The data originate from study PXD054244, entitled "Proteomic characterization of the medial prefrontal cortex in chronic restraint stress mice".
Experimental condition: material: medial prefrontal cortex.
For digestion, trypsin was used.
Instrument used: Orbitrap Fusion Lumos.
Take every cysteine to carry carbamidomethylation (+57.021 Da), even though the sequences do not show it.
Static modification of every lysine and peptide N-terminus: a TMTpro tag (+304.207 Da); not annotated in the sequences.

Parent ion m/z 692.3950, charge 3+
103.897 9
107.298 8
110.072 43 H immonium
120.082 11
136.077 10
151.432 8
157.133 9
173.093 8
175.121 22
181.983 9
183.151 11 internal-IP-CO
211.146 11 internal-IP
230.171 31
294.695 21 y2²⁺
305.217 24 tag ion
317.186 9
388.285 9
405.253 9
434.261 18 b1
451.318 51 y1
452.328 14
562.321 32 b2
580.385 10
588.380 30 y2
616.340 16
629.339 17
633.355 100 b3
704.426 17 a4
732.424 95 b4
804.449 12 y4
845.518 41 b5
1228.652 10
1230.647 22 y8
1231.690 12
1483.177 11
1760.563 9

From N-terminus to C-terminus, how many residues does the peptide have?
13 residues in total.

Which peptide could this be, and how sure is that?
EQAVIPLTDSEHK, probability 99%